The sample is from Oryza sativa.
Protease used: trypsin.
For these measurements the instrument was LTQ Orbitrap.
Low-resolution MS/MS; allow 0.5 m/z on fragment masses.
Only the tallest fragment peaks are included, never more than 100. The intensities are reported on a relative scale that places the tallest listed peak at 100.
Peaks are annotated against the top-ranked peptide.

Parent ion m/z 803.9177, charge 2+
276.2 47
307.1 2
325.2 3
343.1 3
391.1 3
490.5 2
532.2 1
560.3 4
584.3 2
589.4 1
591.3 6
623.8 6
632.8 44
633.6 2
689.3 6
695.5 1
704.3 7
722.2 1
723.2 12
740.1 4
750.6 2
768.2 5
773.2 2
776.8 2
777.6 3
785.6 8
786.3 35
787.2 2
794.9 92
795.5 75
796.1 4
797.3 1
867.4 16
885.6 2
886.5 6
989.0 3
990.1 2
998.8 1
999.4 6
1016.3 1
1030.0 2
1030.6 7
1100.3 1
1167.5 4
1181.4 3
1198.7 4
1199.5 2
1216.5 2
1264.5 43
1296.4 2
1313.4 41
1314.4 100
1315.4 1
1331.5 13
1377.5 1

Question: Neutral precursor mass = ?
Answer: 1605.821 Da, found by subtracting 1.00728 from the m/z and multiplying the difference by 2.

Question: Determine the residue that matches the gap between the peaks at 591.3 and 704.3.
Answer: They sit 113.0 apart, and that matches leucine or isoleucine (L/I) (residue mass 113.1).

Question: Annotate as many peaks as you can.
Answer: 276.2 (y2 +TR), 391.1 (y3 +D), 591.3 (y5 +TV), 704.3 (y6 +L), 867.4 (y7 +Y), 1167.5 (y9 +HY), 1264.5 (y10 +P), 632.8 (y10 2+), 689.3 (y11 2+ +I), 343.1 (b3 +QTI), 740.1 (b6 +PHY), 1331.5 (b11), 623.8 (y10-H2O 2+), 325.2 (b3-H2O), 560.3 (b5-NH3), 723.2 (b6-NH3), 886.5 (b7-NH3), 999.4 (b8-NH3), 1198.7 (b10-H2O), 1313.4 (b11-H2O), 794.9 (precursor-H2O 2+)

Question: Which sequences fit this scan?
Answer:
#1 QTIPHYYLTVDTR	99%

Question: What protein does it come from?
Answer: Acetyltransferase component of pyruvate dehydrogenase complex (P0644B06.24-2, Q0DFA4), residues 342 to 354 (not unique: other genes encoding it, 3).

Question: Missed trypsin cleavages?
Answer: There are none.

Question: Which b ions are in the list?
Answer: b3, b6 and b11.